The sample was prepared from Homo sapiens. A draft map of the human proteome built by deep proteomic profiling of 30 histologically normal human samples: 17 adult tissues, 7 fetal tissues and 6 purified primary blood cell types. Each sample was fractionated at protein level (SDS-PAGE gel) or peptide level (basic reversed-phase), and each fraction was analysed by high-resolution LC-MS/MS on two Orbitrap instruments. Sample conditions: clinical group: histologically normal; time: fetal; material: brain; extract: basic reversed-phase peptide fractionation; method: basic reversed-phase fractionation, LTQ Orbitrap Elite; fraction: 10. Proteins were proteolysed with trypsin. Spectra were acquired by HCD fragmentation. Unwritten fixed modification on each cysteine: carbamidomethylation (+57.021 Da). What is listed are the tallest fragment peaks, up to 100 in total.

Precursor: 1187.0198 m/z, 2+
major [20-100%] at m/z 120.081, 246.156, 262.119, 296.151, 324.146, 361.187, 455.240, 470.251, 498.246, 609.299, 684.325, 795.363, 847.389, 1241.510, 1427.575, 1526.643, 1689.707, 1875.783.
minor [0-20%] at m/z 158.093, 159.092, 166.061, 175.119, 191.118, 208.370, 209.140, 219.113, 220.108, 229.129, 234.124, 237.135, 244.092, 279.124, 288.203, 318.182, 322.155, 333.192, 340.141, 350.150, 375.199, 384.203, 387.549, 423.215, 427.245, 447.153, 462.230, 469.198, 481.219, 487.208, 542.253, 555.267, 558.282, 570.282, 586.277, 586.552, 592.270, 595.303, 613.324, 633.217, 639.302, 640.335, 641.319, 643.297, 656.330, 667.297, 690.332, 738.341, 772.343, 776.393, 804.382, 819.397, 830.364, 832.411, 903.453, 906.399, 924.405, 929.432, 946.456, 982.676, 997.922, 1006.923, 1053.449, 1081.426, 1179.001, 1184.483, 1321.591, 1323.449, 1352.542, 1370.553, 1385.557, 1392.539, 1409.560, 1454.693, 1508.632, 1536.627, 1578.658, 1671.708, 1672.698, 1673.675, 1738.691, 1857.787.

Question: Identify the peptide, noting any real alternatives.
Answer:
1) [+43.0058]-AFVHWYVGEGMEEGEFSEAR (very high, 99%)

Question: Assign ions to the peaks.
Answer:
120.081 → immonium F
158.093 → y1-NH3
159.092 → immonium W
175.119 → y1
209.140 → int. VH-CO
229.129 → y2-NH3
234.124 → a2
237.135 → int. VH
244.092 → int. GEG
246.156 → y2
262.119 → b2
296.151 → int. HW-CO
322.155 → int. WY-CO
324.146 → int. HW
333.192 → a3
350.150 → int. WY
361.187 → b3
375.199 → y3
384.203 → int. FVH
423.215 → int. VHW
447.153 → int. EGME
462.230 → y4
470.251 → a4
487.208 → int. HWY
498.246 → b4
570.282 → int. FVHW
586.277 → int. VHWY
592.270 → y5-NH3
609.299 → y5
656.330 → a5
684.325 → b5
738.341 → y6
795.363 → y7
819.397 → a6
847.389 → b6
906.399 → y8-H2O
924.405 → y8
946.456 → b7
997.922 → y17-H2O^2+
1006.923 → y17^2+
1053.449 → y9
1184.483 → y10
1241.510 → y11
1352.542 → y12-H2O
1370.553 → y12
1409.560 → y13-H2O
1427.575 → y13
1508.632 → y14-H2O
1526.643 → y14
1578.658 → b13
1671.708 → y15-H2O
1672.698 → y15-H2O 13C
1689.707 → y15
1857.787 → y16-H2O
1875.783 → y16

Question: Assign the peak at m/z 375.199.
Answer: The identity of the m/z 375.199 peak is y3: the last 3 residues (EAR), charge 1+.

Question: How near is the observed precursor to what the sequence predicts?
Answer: The theoretical m/z is 1187.0157, which gives an error of +3.5 ppm.

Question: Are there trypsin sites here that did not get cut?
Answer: No.